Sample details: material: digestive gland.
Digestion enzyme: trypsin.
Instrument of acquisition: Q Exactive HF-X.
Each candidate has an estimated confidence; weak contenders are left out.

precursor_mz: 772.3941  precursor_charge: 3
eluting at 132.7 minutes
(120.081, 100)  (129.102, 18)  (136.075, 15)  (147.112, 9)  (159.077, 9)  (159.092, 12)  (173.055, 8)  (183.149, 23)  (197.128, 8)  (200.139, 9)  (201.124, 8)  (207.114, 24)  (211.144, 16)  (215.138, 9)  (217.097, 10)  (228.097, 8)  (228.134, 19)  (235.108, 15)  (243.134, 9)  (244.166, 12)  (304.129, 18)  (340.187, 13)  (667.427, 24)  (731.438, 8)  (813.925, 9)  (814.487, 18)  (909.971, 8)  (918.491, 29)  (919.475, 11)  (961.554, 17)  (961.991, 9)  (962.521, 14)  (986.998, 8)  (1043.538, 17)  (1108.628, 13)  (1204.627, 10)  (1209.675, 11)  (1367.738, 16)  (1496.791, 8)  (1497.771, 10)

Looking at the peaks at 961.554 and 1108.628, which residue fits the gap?
Observed 147.074, residue mass 147.068, matched to phenylalanine (F).

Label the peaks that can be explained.
  120.081 imm. F
  918.491 y16 2+
  667.427 y6
  207.114 a2
  183.149 internal-PL-CO
  129.102 y1-H2O
  304.129 b3-H2O
  814.487 y7
  961.554 y8
  211.144 internal-PL
  1367.738 y12
  235.108 b2
  1108.628 y9
  340.187 internal-PLE
  1209.675 y10
  217.097 b2-H2O
  147.112 y1
  961.991 y17 2+
  159.077 internal-SA
  243.134 internal-LE
  215.138 internal-LE-CO
  1496.791 y13
  909.971 y16-NH3 2+

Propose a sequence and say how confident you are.
1. FSSASPLEEGTTFFFGPRPLK | 99%

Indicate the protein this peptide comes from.
Splicing factor 3B subunit 3 (DPMN_172961, A0A9D4IF30, Dreissena polymorpha), residues 373 to 393.

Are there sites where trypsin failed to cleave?
There are none.